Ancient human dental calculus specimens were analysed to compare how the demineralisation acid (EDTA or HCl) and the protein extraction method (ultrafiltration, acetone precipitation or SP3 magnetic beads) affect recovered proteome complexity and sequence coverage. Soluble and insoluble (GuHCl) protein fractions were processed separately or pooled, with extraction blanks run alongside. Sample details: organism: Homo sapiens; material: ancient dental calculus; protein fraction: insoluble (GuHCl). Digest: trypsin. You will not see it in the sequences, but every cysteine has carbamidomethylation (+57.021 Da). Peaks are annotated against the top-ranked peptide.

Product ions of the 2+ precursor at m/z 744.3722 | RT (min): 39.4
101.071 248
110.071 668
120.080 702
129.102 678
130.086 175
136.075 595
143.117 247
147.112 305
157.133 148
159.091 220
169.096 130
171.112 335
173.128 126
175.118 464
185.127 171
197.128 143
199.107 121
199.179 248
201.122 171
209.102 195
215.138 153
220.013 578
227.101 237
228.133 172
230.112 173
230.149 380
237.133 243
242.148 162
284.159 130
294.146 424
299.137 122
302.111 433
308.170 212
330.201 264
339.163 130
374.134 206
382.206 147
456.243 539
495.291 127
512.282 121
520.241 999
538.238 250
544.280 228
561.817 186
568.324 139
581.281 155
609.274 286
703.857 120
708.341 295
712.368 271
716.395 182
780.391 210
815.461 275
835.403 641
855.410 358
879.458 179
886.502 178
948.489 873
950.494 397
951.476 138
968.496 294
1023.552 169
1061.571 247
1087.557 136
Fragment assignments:
110.07	H immonium
120.08	F immonium
129.10	y(1)-H2O
130.09	y(1)-NH3
147.11	y(1)
159.09	W immonium
230.15	y(2)-CH4SO
294.15	y(2)
302.11	b(2)
308.17	int. VHA
374.13	int. PEM[Oxidation]
456.24	y(4)-CH4SO
512.28	y(9)-CH4SO++
520.24	y(4)
538.24	b(4)
544.28	y(9)++
581.28	a(5)
609.27	b(5)
708.34	b(6)
712.37	prec-CH4SO++
716.40	y(6)-CH4SO
780.39	y(6)
815.46	y(7)-CH4SO
855.41	b(7)
879.46	y(7)
886.50	y(8)-CH4SO
950.49	y(8)
968.50	b(8)
1023.55	y(9)-CH4SO
1087.56	y(9)
First choice: WDVHAVFLPEM[Oxidation]K
Probability correct: 0.99
Modified residues: oxidation on M11 | Chemical formula: C70H102N16O18S | Theoretical neutral mass: 1486.7279 Da